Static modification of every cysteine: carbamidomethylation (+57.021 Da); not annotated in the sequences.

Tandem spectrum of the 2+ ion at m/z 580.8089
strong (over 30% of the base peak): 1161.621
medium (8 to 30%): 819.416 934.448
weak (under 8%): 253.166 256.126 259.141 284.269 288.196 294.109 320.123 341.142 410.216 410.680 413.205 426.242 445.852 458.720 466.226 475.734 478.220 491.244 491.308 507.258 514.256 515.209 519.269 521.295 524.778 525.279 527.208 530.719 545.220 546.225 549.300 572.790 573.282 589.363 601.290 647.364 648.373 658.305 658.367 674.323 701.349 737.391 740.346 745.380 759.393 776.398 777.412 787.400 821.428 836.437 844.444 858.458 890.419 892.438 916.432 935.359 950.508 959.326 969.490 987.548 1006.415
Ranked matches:
  LLDGDKEVGSK	90%
Modifications: none
Elemental formula: C49H85N13O19
Intensity explained: 13%
Cleavages seen: 4 of 10
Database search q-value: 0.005
From protein: Uncharacterized protein PYUK71.03c (SPAPYUK71.03c, Q9UT00)
Observed mass: 1159.603 Da
Stretches of unproven order: G4-D5, E7-K11
Peak annotations: 410.216 is y8++, 458.720 is y9-H2O++, 514.256 is b5, 519.269 is y5, 647.364 is y6, 745.380 is y7-NH3, 819.416 is y8, 916.432 is y9-H2O, 934.448 is y9

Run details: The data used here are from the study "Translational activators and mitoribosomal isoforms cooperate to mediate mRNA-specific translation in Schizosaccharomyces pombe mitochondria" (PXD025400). Biological source: Schizosaccharomyces pombe 927. Conditions of this sample: material: mitochondria; extract: anti-cMyc immunoprecipitate. Cleavage enzyme: trypsin. The instrument was timsTOF Pro.